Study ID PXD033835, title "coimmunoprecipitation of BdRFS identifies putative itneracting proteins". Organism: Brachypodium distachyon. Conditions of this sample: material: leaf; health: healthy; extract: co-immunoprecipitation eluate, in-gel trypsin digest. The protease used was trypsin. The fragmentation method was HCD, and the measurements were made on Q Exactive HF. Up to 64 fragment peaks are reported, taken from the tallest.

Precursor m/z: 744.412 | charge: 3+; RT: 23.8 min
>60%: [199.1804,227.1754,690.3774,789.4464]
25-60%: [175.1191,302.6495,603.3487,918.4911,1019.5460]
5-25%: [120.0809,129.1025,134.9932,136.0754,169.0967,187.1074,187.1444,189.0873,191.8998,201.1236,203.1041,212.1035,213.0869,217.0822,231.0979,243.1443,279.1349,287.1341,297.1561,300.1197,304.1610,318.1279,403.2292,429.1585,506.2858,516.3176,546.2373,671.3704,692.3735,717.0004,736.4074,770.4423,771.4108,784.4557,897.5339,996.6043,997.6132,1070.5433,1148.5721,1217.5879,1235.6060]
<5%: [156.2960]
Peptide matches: {"IIVNKTDLVSETEVSSLVER": "99%"}
Elemental formula: C96H167N25O35; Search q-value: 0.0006; Taxon: Brachypodium distachyon; Residues the ladder does not order: V3-D7
Assignments: 175.1191 (y1) | 304.1610 (y2) | 403.2292 (y3) | 516.3176 (y4) | 603.3487 (y5) | 690.3774 (y6) | 789.4464 (y7) | 918.4911 (y8) | 1019.5460 (y9) | 1148.5721 (y10) | 1235.6060 (y11) | 227.1754 (b2) | 784.4557 (b7) | 897.5339 (b8) | 996.6043 (b9) | 771.4108 (b14^2) | 287.1341 (y2-17) | 1217.5879 (y11-18) | 199.1804 (a2) | 169.0967 (internal VS-18) | 187.1074 (internal VS) | 189.0873 (internal TD-28) | 201.1236 (internal SL) | 203.1041 (internal ET-28) | 213.0869 (internal ET-18) | 217.0822 (internal TD) | 231.0979 (internal ET) | 243.1443 (internal NK) | 300.1197 (internal SET-18) | 318.1279 (internal SET) | 997.6132 (b9 13C)